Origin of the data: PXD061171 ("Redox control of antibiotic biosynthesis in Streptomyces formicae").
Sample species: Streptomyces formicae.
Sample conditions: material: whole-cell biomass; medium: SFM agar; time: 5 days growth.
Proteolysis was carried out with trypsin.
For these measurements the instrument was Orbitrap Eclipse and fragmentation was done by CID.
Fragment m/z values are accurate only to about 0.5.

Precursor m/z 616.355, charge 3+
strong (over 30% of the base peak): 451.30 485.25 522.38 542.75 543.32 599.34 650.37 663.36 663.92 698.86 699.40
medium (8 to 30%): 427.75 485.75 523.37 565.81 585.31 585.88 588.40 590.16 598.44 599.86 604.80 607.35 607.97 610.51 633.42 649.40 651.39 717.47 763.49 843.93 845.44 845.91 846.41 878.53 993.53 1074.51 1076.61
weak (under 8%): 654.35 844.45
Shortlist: {"(+304.21)-IVAEHDDLQAK(+304.21)": 0.99}
PTMs: a TMTpro tag on the N-terminus and a TMTpro tag on K11
Calculated monoisotopic mass: 1846.0446 Da
Bond coverage: 8 of 10
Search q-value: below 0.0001
Protein: DNA gyrase subunit A (gyrA, A0A291QC50)
Position in protein: 458-468
Observed mass: 1846.043 Da
Stretches of unproven order: I1-A3
Annotation:
ion	m/z
b9(2+)	663.36
b7(2+)	542.75
b8(2+)	599.34
y2	522.38
y1	451.30
y3	650.37
b10(2+)	698.86
b6(2+)	485.25
precursor-H2O(3+)	610.51
b4	717.47
y4	763.49
b5(2+)	427.75
y5	878.53
y3-NH3	633.42
y2 iso1	523.37
y6	993.53
y7(2+)	565.81
b3	588.40
y3 iso1	651.39
b9-H2O(2+)	654.35